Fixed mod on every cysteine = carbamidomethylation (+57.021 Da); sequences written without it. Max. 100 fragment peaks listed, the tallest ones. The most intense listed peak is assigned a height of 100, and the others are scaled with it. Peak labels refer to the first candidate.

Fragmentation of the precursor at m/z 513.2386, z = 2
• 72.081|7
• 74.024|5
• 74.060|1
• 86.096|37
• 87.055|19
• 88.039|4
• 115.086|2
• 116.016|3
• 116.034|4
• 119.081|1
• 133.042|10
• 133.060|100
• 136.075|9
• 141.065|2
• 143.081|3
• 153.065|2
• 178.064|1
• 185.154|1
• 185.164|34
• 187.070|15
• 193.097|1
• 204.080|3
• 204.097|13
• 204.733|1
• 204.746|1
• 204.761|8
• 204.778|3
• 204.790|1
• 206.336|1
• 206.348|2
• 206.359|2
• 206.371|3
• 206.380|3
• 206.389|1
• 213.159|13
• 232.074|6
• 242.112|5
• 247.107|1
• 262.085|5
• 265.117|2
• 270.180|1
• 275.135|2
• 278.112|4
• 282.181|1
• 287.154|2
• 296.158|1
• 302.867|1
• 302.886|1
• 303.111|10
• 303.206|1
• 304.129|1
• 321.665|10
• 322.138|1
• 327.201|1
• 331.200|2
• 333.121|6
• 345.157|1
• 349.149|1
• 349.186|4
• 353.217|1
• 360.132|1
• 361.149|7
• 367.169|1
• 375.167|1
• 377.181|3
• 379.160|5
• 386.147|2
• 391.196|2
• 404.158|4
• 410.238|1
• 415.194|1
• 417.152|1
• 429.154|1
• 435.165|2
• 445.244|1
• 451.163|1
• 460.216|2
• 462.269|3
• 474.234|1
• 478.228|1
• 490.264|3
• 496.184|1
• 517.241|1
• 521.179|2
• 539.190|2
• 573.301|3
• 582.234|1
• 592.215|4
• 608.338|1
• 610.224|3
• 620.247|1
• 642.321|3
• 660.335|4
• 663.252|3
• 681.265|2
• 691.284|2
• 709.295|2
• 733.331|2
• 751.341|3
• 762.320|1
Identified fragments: no assignments
Likeliest peptide: unassigned

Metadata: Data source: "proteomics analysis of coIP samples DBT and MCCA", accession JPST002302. Species: Mus musculus. Conditions of this sample: treatment: anti-DBT antibody pull-down. Peptides were produced with trypsin as the protease. Instrument: Q Exactive; fragmentation: HCD.